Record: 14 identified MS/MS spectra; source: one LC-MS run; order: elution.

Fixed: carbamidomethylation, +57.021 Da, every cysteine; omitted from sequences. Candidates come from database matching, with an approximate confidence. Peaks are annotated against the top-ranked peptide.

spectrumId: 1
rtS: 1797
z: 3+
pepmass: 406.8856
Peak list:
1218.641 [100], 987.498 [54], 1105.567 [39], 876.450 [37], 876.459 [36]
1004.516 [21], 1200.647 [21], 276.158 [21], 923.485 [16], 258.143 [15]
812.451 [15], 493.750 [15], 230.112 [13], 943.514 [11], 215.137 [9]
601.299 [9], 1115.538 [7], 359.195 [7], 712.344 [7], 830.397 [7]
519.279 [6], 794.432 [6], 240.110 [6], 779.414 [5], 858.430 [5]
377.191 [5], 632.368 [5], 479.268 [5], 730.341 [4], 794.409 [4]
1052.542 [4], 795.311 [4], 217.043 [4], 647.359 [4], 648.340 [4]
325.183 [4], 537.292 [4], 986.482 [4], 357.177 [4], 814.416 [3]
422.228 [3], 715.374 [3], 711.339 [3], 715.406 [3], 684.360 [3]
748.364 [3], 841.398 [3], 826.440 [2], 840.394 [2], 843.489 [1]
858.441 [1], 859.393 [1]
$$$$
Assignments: y2+ +EK at 276.158, y4+ +KD at 519.279, y5+ +I at 632.368, y6+ +M(ox) at 779.414, y7+ +P at 876.450, y8+ +Q at 1004.516, y9+ +T at 1105.567, b2+ +LT at 215.137, b8+ at 943.514, y2-H2O+ at 258.143, y6-CH4SO+ at 715.406, y7-H2O+ at 858.441, y8-NH3+ at 987.498, y8-H2O++ at 493.750, b3-H2O+ at 325.183, parent+ at 1218.641
Peptide: LTQPM(ox)IKDEK (0.99)

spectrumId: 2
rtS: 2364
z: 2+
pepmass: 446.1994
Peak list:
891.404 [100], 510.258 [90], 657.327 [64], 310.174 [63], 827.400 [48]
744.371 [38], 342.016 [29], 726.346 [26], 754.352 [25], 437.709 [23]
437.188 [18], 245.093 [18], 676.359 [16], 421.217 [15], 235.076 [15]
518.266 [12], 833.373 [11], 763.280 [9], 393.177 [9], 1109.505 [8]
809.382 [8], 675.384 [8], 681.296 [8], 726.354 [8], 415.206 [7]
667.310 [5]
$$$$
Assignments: y2+ +YK at 310.174, y4+ +AE at 510.258, y5+ +F at 657.327, b2+ +M(ox)S at 235.076, y6-H2O+ at 726.346, b6-CH4SO+ at 681.296
Peptide: M(ox)SFAEYK (0.99)

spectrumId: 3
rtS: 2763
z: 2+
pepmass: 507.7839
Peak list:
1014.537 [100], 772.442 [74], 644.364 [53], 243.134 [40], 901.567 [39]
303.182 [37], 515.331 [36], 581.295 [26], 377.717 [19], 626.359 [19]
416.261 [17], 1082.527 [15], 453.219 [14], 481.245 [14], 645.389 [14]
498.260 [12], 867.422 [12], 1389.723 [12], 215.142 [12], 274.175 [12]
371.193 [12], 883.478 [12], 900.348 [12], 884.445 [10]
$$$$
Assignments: y2+ +QR at 303.182, y3+ +L at 416.261, y4+ +V at 515.331, y5+ +E at 644.364, y6+ +Q at 772.442, b2+ +LE at 243.134, b3+ +Q at 371.193, y5-H2O+ at 626.359, y6-H2O++ at 377.717, y7-H2O+ at 883.478, y7-NH3+ at 884.445, b5-H2O+ at 581.295, a2+ at 215.142
Peptide: LEQEVLQR (0.99)

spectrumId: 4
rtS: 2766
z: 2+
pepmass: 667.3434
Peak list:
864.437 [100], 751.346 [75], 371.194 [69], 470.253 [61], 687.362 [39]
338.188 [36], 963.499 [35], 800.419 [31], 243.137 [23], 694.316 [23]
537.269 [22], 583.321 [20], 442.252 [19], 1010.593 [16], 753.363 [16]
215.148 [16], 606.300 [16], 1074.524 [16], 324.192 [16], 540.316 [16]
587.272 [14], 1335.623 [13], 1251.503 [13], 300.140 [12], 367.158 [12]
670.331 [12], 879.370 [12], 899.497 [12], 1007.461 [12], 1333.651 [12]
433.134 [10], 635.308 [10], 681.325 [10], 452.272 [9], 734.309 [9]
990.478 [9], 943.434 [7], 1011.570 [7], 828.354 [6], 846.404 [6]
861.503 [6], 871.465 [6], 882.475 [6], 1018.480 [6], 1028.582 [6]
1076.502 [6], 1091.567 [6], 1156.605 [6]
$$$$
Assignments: y6+ at 694.316, y7+ +G at 751.346, y8+ +L at 864.437, y9+ +V at 963.499, y10+ +Q at 1091.567, b2+ +LE at 243.137, b3+ +Q at 371.194, b4+ +V at 470.253, y7-NH3+ at 734.309, y8-H2O+ at 846.404, y9-CH4SO+ at 899.497, y10-NH3+ at 1074.524, y10-H2O++ at 537.269, y11-CH4SO+ at 1156.605
Peptide: LEQVLGSM(ox)QANK (0.90)

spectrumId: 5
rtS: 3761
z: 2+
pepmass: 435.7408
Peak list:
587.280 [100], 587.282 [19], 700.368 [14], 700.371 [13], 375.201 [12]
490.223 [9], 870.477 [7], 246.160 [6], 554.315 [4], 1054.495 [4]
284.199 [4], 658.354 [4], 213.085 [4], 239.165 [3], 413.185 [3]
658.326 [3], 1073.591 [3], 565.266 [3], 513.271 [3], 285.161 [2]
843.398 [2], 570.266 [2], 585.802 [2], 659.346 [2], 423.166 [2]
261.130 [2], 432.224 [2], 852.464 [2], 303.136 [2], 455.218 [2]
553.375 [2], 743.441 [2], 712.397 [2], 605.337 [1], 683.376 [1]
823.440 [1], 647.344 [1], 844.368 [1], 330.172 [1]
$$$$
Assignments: y2+ +AR at 246.160, y3+ +E at 375.201, y4+ +D at 490.223, y5+ +P at 587.280, y6+ +L at 700.368, b3+ +GLL at 284.199, y5-NH3+ at 570.266, parent+ at 870.477, int LPDE at 455.218
Peptide: GLLPDEAR (0.99)

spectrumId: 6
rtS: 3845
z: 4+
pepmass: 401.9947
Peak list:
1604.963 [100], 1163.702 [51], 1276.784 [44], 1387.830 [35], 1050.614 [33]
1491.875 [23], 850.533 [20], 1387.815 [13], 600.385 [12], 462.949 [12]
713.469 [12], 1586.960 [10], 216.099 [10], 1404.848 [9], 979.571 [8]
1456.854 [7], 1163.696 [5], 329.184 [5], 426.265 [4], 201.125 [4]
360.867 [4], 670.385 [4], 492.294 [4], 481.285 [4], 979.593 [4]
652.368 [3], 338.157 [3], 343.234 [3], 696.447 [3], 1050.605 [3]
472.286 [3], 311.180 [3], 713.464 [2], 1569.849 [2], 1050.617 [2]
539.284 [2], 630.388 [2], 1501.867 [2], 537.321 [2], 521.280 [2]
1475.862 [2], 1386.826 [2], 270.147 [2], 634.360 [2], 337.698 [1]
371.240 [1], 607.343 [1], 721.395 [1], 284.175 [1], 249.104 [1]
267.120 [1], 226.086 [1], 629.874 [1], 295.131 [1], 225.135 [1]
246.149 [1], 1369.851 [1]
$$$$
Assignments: y3+ +PVK at 343.234, y5+ +TR at 600.385, y6+ +L at 713.469, y7+ +H at 850.533, y8+ +E at 979.571, y9+ +A at 1050.605, y10+ +L at 1163.696, y11+ +I at 1276.784, y11+++ at 426.265, y12+ +Q at 1404.848, y13+ +S at 1491.875, b2+ +LS at 201.125, b3+ +Q at 329.184, y6-NH3+ at 696.447, y8-H2O++ at 481.285, y11-NH3++ at 630.388, y12-H2O+ at 1386.826, y12-NH3+ at 1387.815, parent+ at 1604.963, int LTR at 371.240
Peptide: LSQILAEHLTRPVK (0.99)

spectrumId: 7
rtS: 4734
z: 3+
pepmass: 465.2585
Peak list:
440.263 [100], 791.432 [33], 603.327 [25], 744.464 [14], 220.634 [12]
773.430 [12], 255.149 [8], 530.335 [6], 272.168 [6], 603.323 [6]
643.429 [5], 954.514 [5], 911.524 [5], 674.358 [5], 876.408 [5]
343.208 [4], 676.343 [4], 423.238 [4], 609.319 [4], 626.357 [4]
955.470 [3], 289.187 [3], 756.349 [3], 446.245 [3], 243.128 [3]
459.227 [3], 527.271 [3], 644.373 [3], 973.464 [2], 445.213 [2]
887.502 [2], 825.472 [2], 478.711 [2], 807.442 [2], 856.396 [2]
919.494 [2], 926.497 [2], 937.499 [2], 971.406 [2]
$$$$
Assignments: y2+ +PR at 272.168, y3+ +A at 343.208, y4+ +P at 440.263, y4++ at 220.634, y5+ +Y at 603.323, b7+ at 791.432, y2-NH3+ at 255.149, y4-NH3+ at 423.238, b6-H2O+ at 674.358, b7-H2O+ at 773.430
Peptide: SKLEFSVYPAPR (0.90)

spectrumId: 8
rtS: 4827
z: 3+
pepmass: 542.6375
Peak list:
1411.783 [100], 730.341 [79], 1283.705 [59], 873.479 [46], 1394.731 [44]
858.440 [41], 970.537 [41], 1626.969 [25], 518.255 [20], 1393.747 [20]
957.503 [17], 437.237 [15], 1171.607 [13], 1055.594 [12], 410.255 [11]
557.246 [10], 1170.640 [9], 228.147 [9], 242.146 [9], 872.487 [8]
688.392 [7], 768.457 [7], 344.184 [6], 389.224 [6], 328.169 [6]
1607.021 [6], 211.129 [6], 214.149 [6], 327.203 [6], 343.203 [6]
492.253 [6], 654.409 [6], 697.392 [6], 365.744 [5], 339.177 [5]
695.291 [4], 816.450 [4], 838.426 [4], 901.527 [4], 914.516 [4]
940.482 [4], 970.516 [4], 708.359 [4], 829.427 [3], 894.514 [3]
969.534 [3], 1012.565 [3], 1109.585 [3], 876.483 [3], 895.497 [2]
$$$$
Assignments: y3+ +VDR at 389.224, y4+ +E at 518.255, y6+ +PD at 730.341, y7+ +K at 858.440, y8+ +V at 957.503, y10+ +NV at 1170.640, y11+ +L at 1283.705, y12+ +Q at 1411.783, b3+ +TLQ at 343.203, b7+ at 768.457, y8-NH3+ at 940.482, y12-H2O+ at 1393.747, y12-NH3+ at 1394.731, y12-H2O++ at 697.392, int LNV at 327.203
Peptide: TLQLNVVKPDEVDR (0.90)

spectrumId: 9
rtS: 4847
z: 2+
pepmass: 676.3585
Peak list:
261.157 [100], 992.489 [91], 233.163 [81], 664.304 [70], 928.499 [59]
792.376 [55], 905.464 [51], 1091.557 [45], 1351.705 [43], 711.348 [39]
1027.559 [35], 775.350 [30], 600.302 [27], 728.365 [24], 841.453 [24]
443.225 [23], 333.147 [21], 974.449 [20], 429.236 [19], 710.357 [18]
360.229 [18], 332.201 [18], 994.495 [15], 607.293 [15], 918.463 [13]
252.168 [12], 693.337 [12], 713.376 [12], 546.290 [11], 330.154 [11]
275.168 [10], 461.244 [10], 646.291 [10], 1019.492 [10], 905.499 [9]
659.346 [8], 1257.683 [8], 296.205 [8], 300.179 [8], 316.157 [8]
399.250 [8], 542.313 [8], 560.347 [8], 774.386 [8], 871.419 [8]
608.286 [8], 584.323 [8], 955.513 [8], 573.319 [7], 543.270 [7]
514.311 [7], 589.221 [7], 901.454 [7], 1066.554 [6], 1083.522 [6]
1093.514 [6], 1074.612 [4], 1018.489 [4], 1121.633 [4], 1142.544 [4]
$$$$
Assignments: y3+ +AGK at 275.168, y6+ +M(ox)QG at 607.293, y7+ +G at 664.304, y8+ +Q at 792.376, y9+ +L at 905.464, y10+ +S at 992.489, y11+ +V at 1091.557, b2+ +LF at 261.157, b3+ +V at 360.229, b5+ +SL at 560.347, y5-NH3+ at 443.225, y8-NH3+ at 775.350, y9-CH4SO+ at 841.453, y11-CH4SO+ at 1027.559, a2+ at 233.163, parent+ at 1351.705
Peptide: LFVSLQGM(ox)QGAGK (0.99)

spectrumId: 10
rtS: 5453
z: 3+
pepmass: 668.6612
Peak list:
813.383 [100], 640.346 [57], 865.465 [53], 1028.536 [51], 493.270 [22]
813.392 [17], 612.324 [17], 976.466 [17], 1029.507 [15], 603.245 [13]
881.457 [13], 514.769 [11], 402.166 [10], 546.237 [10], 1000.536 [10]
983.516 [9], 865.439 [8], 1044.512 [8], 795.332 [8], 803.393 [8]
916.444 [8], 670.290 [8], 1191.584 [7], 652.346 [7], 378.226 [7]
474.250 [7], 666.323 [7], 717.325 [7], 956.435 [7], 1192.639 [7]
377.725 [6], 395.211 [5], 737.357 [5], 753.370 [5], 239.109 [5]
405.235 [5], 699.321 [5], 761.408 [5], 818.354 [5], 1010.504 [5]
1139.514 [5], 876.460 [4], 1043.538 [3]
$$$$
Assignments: y6+ at 603.245, y8+ +PI at 813.383, y9+ +Y at 976.466, y10+ +Y at 1139.514, b5+ at 640.346, b7+ +PQ at 865.465, b8+ +Y at 1028.536, b8++ at 514.769, b9+ +Y at 1191.584, b8-H2O+ at 1010.504, a8+ at 1000.536
Peptide: IIHEFPQYYPIGHSSSE (0.90)

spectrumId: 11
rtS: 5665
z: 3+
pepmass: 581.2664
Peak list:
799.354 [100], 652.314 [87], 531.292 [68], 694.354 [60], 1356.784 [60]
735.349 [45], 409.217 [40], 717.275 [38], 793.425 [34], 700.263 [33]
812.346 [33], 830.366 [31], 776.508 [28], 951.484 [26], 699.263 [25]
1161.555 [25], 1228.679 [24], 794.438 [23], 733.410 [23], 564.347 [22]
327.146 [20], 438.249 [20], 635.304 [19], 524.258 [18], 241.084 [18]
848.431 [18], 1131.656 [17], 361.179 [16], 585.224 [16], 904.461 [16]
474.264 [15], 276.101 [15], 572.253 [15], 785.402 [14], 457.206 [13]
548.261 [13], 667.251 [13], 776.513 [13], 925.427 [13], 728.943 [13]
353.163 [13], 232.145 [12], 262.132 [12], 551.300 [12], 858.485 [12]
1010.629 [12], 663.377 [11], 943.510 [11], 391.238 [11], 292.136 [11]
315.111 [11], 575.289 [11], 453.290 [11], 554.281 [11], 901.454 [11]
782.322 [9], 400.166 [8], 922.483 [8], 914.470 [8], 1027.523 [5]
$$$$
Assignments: y3+ +FSR at 409.217, y4+ +D at 524.258, y5+ +Q at 652.314, y6+ +M(ox) at 799.354, y10++ at 635.304, b6+ at 717.275, b7+ +L at 830.366, y6-CH4SO+ at 735.349, y6-NH3+ at 782.322, b5-NH3+ at 585.224, b6-H2O+ at 699.263, b6-NH3+ at 700.263, b7-H2O+ at 812.346, b8-H2O+ at 925.427
Peptide: QQSEEDLLM(ox)QDFSR (0.90)

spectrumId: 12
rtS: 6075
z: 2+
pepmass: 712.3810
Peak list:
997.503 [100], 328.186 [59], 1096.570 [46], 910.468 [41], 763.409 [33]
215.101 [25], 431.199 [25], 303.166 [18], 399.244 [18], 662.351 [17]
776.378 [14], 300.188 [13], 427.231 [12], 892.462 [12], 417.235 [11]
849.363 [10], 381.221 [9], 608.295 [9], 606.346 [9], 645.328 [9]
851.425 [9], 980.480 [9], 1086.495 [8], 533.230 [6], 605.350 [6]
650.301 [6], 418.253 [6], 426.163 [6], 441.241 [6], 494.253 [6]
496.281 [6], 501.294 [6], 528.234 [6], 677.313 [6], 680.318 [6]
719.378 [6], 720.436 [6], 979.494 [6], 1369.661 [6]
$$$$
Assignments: y7+ at 662.351, y8+ +T at 763.409, y9+ +F at 910.468, y10+ +S at 997.503, y11+ +V at 1096.570, b2+ +VD at 215.101, b3+ +L at 328.186, y7-NH3+ at 645.328, y9-H2O+ at 892.462, y10-H2O+ at 979.494, y10-NH3+ at 980.480, b5-H2O+ at 496.281
Peptide: VDLVSFTGSTNVGK (0.90)

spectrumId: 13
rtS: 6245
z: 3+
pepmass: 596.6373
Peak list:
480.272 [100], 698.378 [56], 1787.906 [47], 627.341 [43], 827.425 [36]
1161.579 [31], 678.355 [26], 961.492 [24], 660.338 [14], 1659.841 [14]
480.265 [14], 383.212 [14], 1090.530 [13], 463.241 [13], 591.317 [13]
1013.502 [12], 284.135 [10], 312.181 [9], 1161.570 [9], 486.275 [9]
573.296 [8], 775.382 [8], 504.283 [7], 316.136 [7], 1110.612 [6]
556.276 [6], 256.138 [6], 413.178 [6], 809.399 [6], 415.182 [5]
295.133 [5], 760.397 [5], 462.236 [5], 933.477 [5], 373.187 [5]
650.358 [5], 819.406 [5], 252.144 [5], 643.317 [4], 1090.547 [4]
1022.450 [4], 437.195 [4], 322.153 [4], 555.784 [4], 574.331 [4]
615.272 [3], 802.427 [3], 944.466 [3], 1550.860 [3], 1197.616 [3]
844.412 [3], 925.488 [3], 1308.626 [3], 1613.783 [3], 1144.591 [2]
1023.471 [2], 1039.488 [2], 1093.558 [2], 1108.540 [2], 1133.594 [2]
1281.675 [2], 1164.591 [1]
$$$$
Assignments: y2+ +HR at 312.181, y3+ +A at 383.212, y4+ +P at 480.265, y5+ +F at 627.341, y6+ +A at 698.378, y7+ +E at 827.425, y8+ +W at 1013.502, y9++ +P at 555.784, b4+ at 504.283, b5+ +S at 591.317, b6+ +S at 678.355, b8+ +PW at 961.492, b9+ +E at 1090.530, b10+ +A at 1161.570, b11+ +F at 1308.626, b14+ +PAH at 1613.783, y4-NH3+ at 463.241, y7-H2O+ at 809.399, b3-H2O+ at 373.187, b4-H2O+ at 486.275, b5-H2O+ at 573.296, b6-H2O+ at 660.338, b8-NH3+ at 944.466, a6+ at 650.358, parent+ at 1787.906
Peptide: KFDLSSPWEAFPAHR (0.99)

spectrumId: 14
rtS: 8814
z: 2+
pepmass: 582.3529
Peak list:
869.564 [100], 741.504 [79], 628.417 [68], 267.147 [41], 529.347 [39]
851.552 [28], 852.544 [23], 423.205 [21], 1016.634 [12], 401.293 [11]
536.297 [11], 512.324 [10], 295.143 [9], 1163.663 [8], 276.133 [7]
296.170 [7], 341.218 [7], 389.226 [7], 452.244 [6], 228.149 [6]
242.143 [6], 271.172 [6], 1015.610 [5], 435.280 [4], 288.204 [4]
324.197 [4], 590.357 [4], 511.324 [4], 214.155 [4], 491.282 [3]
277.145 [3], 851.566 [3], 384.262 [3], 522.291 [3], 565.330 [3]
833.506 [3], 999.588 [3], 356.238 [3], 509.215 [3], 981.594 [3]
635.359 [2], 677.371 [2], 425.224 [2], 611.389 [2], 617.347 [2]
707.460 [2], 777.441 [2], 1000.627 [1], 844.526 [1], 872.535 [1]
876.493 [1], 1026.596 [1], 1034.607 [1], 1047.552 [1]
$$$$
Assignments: y2+ +LR at 288.204, y3+ +L at 401.293, y4+ +Q at 529.347, y5+ +V at 628.417, y6+ +L at 741.504, y7+ +Q at 869.564, y7++ at 435.280, y8+ +F at 1016.634, b2+ +FF at 295.143, b3+ +Q at 423.205, b4+ +L at 536.297, b5+ +V at 635.359, b7+ +QL at 876.493, y2-NH3+ at 271.172, y3-NH3+ at 384.262, y4-NH3+ at 512.324, y5-NH3+ at 611.389, y7-NH3+ at 852.544, y8-NH3+ at 999.588, b5-H2O+ at 617.347, a2+ at 267.147, int QLV at 341.218
Peptide: FFQLVQLLR (0.99)

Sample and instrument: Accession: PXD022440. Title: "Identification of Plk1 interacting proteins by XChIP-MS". Organism: Xenopus laevis. The study asks which chromatin-bound and nuclear proteins interact with Polo-like kinase 1 during unperturbed DNA replication in Xenopus egg extracts. Sperm nuclei replicated in extract for 15 or 60 minutes were cross-linked, their chromatin was sheared, and it was immunoprecipitated with anti-Plk1 or pre-immune control serum before shotgun proteomics. Recorded for this sample: material: chromatin immunoprecipitate from sperm nuclei replicated in egg extract; extract: formaldehyde cross-linked chromatin immunoprecipitation, in-gel tryptic digest. Peptides were generated by digestion with trypsin. Spectrometer: TripleTOF 4600.